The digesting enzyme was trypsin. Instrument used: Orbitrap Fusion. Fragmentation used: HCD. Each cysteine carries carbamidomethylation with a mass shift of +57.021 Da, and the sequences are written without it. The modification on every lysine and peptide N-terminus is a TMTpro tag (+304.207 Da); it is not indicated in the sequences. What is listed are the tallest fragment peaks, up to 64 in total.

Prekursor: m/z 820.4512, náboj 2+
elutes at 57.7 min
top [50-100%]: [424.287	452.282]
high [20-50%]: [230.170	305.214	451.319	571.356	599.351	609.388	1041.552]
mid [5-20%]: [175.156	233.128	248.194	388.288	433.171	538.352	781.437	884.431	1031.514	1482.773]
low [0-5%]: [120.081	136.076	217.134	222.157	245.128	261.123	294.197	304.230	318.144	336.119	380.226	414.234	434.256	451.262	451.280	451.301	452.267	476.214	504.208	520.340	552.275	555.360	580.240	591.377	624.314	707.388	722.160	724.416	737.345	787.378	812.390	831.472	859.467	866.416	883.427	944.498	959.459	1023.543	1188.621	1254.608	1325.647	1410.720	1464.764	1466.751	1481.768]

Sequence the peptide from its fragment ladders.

For precursor m/z 820.4512 and charge 2+: neutral mass 1638.888 Da.

y ions, from the C-terminus, starting at water plus a proton (19.018):
y1 451.319: +432.301 = K(+304.21)
y2 538.352: +87.033 = S
y3 609.388: +71.036 = A
y4 724.416: +115.028 = D
y5 781.437: +57.021 = G
y6 944.498: +163.061 = Y
y7 1041.552: +97.054 = P
y8 1188.621: +147.069 = F
Delta (MH+ - last y): 451.27 = F with the terminal +304.21

Series: b; read from: N-terminus; start: a proton (1.007):
b1 452.282: +451.275 = F with the terminal +304.21
b2 599.351: +147.069 = F
b4 859.467: +260.116 = possibly L/I + M(+15.99), or P + Y
b6 1031.514: +172.047 = possibly D + G
Last b ion to MH+ minus water: 590.37 = a gap that this step does not resolve

It matches FFPYGDASK, which is 1638.890 Da by calculation.

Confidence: confident
Explained peaks:
120.08  F immonium
136.08  Y immonium
217.13  int FP-CO
233.13  int PY-CO
245.13  int FP
261.12  int PY
305.21  cleaved tag
318.14  int PYG
336.12  int YGD
424.29  a1
433.17  int PYGD
451.32  y1
452.28  b1
504.21  int PYGDA
520.34  y2-H2O
538.35  y2
571.36  a2
591.38  y3-H2O
599.35  b2
609.39  y3
707.39  y4-NH3
724.42  y4
781.44  y5
831.47  a4
859.47  b4
944.50  y6
1023.54  y7-H2O
1031.51  b6
1041.55  y7
1188.62  y8